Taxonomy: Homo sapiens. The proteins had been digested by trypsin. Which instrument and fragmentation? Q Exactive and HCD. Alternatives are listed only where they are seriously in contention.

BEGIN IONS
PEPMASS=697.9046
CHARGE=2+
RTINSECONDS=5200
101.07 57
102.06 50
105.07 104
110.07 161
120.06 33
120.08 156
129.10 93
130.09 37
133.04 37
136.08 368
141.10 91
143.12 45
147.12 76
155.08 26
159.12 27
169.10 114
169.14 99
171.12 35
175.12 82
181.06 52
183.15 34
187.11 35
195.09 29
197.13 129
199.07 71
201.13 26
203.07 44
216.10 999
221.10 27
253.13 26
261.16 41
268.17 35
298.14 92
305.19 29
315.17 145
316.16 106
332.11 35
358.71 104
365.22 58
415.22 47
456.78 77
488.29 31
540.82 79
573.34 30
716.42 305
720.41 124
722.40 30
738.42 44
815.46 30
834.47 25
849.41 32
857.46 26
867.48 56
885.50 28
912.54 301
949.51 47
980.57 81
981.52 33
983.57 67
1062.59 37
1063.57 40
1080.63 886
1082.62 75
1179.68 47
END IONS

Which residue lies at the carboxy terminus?
R, that is, arginine.

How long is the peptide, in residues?
The peptide has 13 residues.

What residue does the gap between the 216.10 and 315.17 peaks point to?
The distance between the peaks is 99.07, which fits the residue mass of valine (V), 99.07.

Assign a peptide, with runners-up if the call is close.
SQVPAPVPLMSLR (0.99)

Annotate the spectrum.
y1 175.12
y6 716.42
y6²⁺ 358.71
y8 912.54
y8²⁺ 456.78
y9 983.57
y10 1080.63
y10²⁺ 540.82
b2 216.10
b3 315.17
b2-NH3 199.07
b3-NH3 298.14
int PA-CO 141.10
int PA 169.10
int VP-CO 169.14
int VP 197.13
int SL 201.13
int VPA 268.17
int VPAP 365.22
immonium Q 101.07